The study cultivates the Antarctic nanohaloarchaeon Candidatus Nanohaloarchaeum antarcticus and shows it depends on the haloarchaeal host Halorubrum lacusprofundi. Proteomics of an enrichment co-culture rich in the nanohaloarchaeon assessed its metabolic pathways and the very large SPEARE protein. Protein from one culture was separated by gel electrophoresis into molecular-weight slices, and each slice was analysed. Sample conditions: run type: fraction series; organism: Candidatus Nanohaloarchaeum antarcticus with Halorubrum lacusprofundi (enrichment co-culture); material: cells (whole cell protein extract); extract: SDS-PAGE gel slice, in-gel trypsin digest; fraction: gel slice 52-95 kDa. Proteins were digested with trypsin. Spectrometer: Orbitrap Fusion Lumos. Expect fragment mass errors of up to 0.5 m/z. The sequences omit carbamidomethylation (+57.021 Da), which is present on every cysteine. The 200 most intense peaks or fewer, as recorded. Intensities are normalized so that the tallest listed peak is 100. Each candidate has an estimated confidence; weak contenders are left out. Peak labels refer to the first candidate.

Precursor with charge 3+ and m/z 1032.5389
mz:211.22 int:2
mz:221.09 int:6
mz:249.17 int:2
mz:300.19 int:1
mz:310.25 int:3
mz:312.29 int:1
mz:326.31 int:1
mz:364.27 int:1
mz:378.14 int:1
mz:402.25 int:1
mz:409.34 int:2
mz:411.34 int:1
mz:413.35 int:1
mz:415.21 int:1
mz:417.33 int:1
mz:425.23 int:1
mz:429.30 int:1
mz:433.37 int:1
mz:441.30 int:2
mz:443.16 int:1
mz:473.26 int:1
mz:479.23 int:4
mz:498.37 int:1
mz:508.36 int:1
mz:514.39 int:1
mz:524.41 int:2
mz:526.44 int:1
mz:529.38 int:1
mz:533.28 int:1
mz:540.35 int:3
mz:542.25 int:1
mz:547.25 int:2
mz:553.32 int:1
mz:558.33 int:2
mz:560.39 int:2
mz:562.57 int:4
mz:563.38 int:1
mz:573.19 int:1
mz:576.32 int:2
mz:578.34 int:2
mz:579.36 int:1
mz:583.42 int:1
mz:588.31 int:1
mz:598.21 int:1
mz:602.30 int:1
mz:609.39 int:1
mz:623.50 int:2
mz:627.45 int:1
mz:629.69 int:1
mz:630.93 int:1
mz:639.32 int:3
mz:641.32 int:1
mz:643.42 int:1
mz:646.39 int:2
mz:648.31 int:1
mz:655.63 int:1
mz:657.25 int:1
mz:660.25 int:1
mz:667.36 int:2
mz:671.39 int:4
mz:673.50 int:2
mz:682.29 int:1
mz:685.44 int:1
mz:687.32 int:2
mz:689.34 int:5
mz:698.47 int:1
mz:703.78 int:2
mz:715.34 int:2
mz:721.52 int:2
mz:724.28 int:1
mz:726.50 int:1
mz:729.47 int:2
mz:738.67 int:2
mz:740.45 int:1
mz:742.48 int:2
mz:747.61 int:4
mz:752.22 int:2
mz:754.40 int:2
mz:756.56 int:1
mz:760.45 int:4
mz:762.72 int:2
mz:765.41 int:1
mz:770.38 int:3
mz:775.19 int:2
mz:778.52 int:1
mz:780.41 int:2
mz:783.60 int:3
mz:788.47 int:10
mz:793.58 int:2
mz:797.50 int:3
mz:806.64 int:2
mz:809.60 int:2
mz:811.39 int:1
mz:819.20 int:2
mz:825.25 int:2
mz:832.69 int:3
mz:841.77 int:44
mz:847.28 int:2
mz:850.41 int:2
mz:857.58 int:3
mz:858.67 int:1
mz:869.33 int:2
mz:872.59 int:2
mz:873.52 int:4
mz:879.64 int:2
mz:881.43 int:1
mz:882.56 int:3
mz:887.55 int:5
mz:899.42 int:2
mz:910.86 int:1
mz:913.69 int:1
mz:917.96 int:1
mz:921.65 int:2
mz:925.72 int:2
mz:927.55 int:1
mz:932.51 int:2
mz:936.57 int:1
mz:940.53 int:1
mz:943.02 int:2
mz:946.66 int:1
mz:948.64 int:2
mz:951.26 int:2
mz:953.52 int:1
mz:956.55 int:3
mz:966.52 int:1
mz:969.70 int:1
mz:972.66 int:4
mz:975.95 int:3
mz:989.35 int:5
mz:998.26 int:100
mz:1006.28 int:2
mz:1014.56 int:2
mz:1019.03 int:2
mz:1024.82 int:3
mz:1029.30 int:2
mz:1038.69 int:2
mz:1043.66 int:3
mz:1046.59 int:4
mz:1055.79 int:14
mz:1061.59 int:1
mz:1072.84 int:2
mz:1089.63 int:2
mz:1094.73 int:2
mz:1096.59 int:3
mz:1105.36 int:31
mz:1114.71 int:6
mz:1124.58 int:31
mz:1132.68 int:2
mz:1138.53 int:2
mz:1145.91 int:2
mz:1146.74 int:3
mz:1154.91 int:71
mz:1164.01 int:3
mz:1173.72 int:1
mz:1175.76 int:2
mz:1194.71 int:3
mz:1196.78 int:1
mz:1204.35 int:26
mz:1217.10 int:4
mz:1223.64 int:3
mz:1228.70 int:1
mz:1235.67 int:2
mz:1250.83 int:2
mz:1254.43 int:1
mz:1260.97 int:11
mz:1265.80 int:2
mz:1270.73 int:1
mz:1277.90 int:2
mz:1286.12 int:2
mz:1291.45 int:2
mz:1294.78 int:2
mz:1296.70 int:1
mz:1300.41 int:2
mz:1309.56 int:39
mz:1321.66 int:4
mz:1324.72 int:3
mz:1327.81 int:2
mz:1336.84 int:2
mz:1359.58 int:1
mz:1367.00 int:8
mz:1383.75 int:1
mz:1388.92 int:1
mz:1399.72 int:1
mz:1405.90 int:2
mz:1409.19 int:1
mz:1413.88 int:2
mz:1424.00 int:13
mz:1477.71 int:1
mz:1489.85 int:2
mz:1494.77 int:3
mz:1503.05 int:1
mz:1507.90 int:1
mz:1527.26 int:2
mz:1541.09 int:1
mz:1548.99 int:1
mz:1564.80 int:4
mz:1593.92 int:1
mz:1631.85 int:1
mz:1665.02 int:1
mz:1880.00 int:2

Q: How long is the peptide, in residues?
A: Residues: 29.

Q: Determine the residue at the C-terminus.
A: Residue: arginine (R).

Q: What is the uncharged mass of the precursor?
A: The neutral mass is 3094.595 Da, from (m/z − 1.00728) × 3.

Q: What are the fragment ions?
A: 249.17 is b(2); 479.23 is b(4); 558.33 is b(5)-H2O; 576.32 is b(5); 671.39 is b(6)-H2O; 689.34 is b(6); 747.61 is b(14)-H2O++; 760.45 is y(7); 788.47 is b(7); 841.77 is y(16)++; 873.52 is y(8); 887.55 is b(8); 972.66 is y(9); 998.26 is y(19)++; 1043.66 is y(10); 1046.59 is y(20)-H2O++; 1055.79 is y(20)++; 1105.36 is y(21)++; 1114.71 is y(11); 1154.91 is y(22)++; 1204.35 is y(23)++; 1260.97 is y(24)++; 1300.41 is y(25)-H2O++; 1309.56 is y(25)++; 1367.00 is y(26)++; 1424.00 is y(27)++

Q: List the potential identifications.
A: TFDDPLVVVDPTDPTRNVAAVLSAENLAR [confident]

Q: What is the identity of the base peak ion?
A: The signal at m/z 998.26 corresponds to y(19)++, namely the last 19 residues (PTDPTRNVAAVLSAENLAR), charge 2+.

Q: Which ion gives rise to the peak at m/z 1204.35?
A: At m/z 1204.35 the ion is y(23)++, which denotes the last 23 residues (VVVDPTDPTRNVAAVLSAENLAR), charge 2+.